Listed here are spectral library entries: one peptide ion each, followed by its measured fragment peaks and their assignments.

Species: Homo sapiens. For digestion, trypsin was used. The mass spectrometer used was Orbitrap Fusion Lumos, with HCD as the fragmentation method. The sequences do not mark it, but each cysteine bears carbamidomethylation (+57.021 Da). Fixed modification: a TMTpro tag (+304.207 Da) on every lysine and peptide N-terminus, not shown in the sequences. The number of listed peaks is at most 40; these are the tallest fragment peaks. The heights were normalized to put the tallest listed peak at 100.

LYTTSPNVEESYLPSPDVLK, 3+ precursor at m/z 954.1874
136.08	18	Imm-Y
212.10	18	int. PN
213.09	12	int. PD
230.17	12	?
305.21	13	tag ion
311.17	11	int. PNV
312.15	10	int. PDV
328.11	10	?
418.30	30	b(1)
438.28	10	y(5)(2+)
440.21	10	int. PNVE
451.32	100	y(1)
550.39	19	?
564.40	36	y(2)
588.31	13	?
590.83	22	?
621.42	22	?
663.47	14	y(3)
682.41	10	b(3)
746.44	13	?
749.40	9	?
783.46	17	b(4)
852.48	20	b(5)-H2O
859.52	17	?
860.52	17	?
862.48	15	?
870.49	83	b(5)
875.55	33	y(5)
890.01	10	?
900.51	10	?
921.96	23	?
945.03	21	?
962.58	13	y(6)
1044.53	15	?
1048.60	14	?
1059.63	94	y(7)
1081.58	24	b(7)
1172.72	13	y(8)
1180.65	23	b(8)
1751.93	10	?
Conf.: very high, 99%

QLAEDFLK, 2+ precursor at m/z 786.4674
156.08	25	?
230.17	28	?
305.21	19	tag ion
405.28	11	a(1)
418.30	12	?
433.27	55	b(1)
451.32	50	y(1)
546.36	28	b(2)
564.40	17	y(2)
617.39	20	b(3)
711.47	29	y(3)
718.42	9	?
746.44	14	b(4)
777.96	11	?
826.50	11	y(4)
827.50	13	?
861.46	39	b(5)
862.47	39	b(5) iso1
955.54	9	y(5)
956.54	15	?
961.55	9	?
1008.53	16	b(6)
1009.53	26	?
1018.57	13	?
1026.58	11	y(6)
1027.58	21	?
1117.64	10	?
1121.61	11	b(7)
1122.62	28	?
1139.66	9	y(7)
1140.66	26	?
1268.72	12	?
1343.77	17	?
1399.79	11	?
1411.79	33	?
1412.79	36	?
1414.80	21	?
1415.80	49	?
1416.81	57	?
1417.81	100	?
Conf.: very high, 99%

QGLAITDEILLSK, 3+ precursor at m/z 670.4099
199.18	4	int. IL-CO
217.08	11	int. TD
227.17	4	int. IL
230.17	5	?
245.08	14	int. DE
305.21	5	tag ion
312.15	4	?
337.71	11	?
346.12	28	int. TDE
394.25	28	?
433.27	6	b(1)
435.77	13	?
441.20	4	?
444.78	22	?
451.32	55	y(1)
459.21	6	int. ITDE
493.28	6	?
502.29	7	?
537.35	5	?
538.35	100	y(2)
547.34	6	?
557.81	4	?
564.40	7	?
566.81	17	?
578.33	4	?
603.38	21	b(3)
623.35	7	?
633.42	4	y(3)-H2O
634.87	6	?
651.43	49	y(3)
674.41	63	b(4)
691.41	7	?
764.52	26	y(4)
787.50	59	b(5)
791.43	6	?
855.99	4	?
888.55	14	b(6)
1003.57	15	b(7)
1132.61	66	b(8)
1245.70	16	b(9)
Conf.: very high, 99%

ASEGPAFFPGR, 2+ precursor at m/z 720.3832
120.08	7	Imm-F
175.12	9	y(1)
230.17	12	?
305.21	10	tag ion
312.17	18	y(5)(2+)
329.19	15	y(3)
348.26	4	a(1)
376.25	16	b(1)
409.22	5	?
418.30	8	?
463.28	5	b(2)
476.26	7	y(4)
592.33	12	b(3)
605.40	4	?
613.36	4	?
649.35	12	b(4)
711.38	6	precursor-H2O(2+)
791.42	8	y(7)
817.44	19	b(6)
848.44	40	y(8)
936.51	6	a(7)
964.51	19	b(7)
977.48	5	y(9)
1064.51	18	y(10)
1111.57	17	b(8)
1135.55	7	?
1207.58	5	?
1210.59	14	?
1261.60	6	?
1265.62	6	?
1266.62	6	?
1267.62	11	?
1278.62	46	?
1279.62	60	?
1282.63	55	?
1283.64	61	?
1284.64	100	?
1311.63	4	?
1312.64	5	?
1313.64	6	?
Conf.: very high, 99%

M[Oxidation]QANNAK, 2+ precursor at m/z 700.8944
230.17	9	?
276.22	4	?
305.21	6	tag ion
388.25	5	?
451.32	9	y(1)
452.25	4	b(1)
516.31	5	b(2)-CH4SO
522.36	7	y(2)
580.31	3	b(2)
587.35	5	b(3)-CH4SO
626.37	14	?
633.38	3	?
636.40	6	y(3)
660.38	9	?
668.89	100	precursor-CH4SO(2+)
692.38	3	precursor-NH3(2+)
750.44	7	y(4)
815.43	6	b(5)-CH4SO
821.48	6	y(5)
879.43	3	b(5)
886.47	6	b(6)-CH4SO
932.51	4	y(6)-NH3
949.54	5	y(6)
950.47	3	b(6)
1032.57	4	?
1107.62	6	?
1158.62	3	?
1162.63	3	?
1163.64	4	?
1164.64	7	?
1175.64	11	?
1176.64	12	?
1178.65	3	?
1179.66	13	?
1180.66	17	?
1181.66	33	?
1239.64	4	?
1243.65	4	?
1244.66	5	?
1245.66	11	?
Conf.: very high, 99%

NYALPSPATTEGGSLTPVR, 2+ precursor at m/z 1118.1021
124.23	6	?
124.24	3	?
163.30	4	?
163.31	2	?
175.12	3	y(1)
178.24	5	?
230.17	6	?
305.21	2	tag ion
346.12	2	?
354.21	3	y(3)-NH3
371.24	5	y(3)
391.26	3	a(1)
417.16	2	?
419.26	21	b(1)
451.32	3	?
554.32	9	a(2)
582.32	19	b(2)
625.36	5	a(3)
636.33	2	b(3)-NH3
653.36	56	b(3)
685.42	2	?
729.42	3	y(7)
738.45	10	a(4)
765.44	3	?
766.44	63	b(4)
786.44	12	y(8)
915.49	3	y(9)
950.52	8	b(6)
1016.53	3	y(10)
1096.09	6	?
1109.09	7	precursor-H2O(2+)
1285.67	21	y(13)
1372.71	5	y(14)
1425.73	5	?
1451.74	5	y(15)-H2O
1469.76	100	y(15)
1469.90	3	?
1582.84	16	y(16)
1653.88	10	y(17)
1816.94	5	y(18)
Conf.: very high, 99%